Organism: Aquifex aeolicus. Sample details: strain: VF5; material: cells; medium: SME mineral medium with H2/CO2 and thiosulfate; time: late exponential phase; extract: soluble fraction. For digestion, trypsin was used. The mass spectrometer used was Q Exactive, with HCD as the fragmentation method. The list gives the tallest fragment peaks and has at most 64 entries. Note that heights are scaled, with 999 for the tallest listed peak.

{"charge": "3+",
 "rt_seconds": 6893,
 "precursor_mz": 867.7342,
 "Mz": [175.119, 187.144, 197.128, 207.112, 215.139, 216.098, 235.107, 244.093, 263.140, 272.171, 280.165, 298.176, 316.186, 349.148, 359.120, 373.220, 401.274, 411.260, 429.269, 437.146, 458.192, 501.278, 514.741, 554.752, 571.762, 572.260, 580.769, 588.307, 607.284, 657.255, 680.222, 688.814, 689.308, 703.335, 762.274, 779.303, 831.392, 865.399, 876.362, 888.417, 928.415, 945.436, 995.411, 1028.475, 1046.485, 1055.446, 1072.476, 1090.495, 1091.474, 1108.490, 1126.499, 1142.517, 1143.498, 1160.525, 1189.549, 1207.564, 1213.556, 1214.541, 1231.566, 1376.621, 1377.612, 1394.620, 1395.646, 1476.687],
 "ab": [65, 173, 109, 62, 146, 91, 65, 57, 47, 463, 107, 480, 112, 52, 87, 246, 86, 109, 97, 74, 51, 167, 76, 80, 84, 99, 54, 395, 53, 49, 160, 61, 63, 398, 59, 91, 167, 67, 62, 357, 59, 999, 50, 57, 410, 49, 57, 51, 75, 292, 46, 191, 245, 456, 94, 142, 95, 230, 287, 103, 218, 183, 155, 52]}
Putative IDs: unassigned
Precursor neutral mass: 2600.181 Da